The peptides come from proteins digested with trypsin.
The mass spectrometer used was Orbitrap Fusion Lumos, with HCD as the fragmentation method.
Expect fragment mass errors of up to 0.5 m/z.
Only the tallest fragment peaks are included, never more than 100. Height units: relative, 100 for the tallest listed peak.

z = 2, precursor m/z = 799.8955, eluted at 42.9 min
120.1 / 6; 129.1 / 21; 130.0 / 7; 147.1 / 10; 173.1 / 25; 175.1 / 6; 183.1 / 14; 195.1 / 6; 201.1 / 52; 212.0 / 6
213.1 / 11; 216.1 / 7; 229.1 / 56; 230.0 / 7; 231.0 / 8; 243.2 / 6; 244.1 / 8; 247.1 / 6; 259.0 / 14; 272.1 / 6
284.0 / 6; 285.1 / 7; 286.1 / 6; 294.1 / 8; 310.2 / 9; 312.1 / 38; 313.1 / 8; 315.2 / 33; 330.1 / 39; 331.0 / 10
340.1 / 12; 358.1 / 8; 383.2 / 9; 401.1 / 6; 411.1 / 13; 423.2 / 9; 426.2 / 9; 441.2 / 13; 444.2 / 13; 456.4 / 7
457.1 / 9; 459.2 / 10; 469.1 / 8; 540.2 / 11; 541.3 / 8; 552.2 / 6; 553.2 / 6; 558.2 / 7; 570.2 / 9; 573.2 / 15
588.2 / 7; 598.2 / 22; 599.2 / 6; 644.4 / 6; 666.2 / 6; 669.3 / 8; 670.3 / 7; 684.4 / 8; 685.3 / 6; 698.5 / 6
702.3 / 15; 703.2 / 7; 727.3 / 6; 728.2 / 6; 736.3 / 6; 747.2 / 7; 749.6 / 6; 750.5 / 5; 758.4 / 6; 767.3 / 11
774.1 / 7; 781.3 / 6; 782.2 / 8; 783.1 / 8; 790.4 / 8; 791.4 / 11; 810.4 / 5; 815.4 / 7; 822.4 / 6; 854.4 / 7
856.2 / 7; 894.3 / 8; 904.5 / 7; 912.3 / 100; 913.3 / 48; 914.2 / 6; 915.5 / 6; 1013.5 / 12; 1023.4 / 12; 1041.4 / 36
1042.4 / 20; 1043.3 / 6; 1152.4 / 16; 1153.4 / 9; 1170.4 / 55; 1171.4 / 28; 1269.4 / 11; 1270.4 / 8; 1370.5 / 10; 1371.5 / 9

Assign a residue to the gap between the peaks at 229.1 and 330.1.
The match is threonine (T): gap 101.0, residue mass 101.0.

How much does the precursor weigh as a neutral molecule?
M = (m/z − 1.00728) × 2 = 1597.776 Da.

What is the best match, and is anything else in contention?
VETVEEPIEEEPAK, 0.99

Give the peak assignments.
- 147.1: y1
- 315.2: y3
- 444.2: y4
- 573.2: y5
- 702.3: y6
- 815.4: y7
- 912.3: y8
- 457.1: y8++
- 1041.4: y9
- 1170.4: y10
- 1269.4: y11
- 1370.5: y12
- 229.1: b2
- 330.1: b3
- 558.2: b5
- 129.1: y1-H2O
- 426.2: y4-H2O
- 1023.4: y9-H2O
- 212.0: b2-NH3
- 312.1: b3-H2O
- 411.1: b4-H2O
- 540.2: b5-H2O
- 669.3: b6-H2O
- 201.1: a2
- 703.2: y6 M+1
- 913.3: y8 M+1
- 1042.4: y9 M+1
- 1171.4: y10 M+1
- 1270.4: y11 M+1
- 1371.5: y12 M+1

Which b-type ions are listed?
b2, b3 and b5.